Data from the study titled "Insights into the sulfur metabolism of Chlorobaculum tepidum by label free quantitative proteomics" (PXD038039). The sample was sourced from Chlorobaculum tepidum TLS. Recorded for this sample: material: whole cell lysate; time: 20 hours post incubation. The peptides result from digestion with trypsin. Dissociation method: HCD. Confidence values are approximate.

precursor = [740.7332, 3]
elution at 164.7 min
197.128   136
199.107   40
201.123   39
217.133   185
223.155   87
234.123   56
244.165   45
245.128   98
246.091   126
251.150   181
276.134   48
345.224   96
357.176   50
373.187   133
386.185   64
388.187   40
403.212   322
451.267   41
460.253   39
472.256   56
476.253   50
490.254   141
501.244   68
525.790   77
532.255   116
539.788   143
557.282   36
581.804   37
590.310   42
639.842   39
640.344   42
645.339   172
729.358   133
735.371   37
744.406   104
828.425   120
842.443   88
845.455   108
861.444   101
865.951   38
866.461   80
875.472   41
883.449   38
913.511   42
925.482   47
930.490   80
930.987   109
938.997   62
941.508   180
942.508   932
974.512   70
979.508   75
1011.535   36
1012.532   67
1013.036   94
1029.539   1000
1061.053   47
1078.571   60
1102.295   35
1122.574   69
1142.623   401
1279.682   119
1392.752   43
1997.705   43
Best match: VPFQQLDLHISPTVLEPMR
Confidence: high, 99%
PTMs: none
Calculated mass: 2219.1773 Da
Mass error: +0.2 ppm
Matched intensity: 80%
Bonds covered: 14 of 18
Order taken from the database: Q5-D7, P17-R19
What each peak is: b2 197.13; int PT 199.11; int IS 201.12; int PF-CO 217.13; int LH-CO 223.16; int PF 245.13; int LH 251.15; int FQ 276.13; int QLD 357.18; int PFQ 373.19; y3-NH3 386.19; y3 403.21; int LHIS 451.27; b4 472.26; int PFQQ 501.24; y4 532.26; b9++ 539.79; b11++ 639.84; y11++ 640.34; y5 645.34; int PFQQLD 729.36; y6 744.41; b7 828.43; y7 845.46; y15-NH3++ 866.46; a8 913.51; y8-NH3 925.48; y16-NH3++ 930.49; y16-NH3++ iso1 930.99; y16++ 939.00; b8 941.51; y8 942.51; y9-H2O 1011.54; y17++ 1012.53; y17++ iso1 1013.04; y9 1029.54; y18++ 1061.05; b9 1078.57; y10 1142.62; y11 1279.68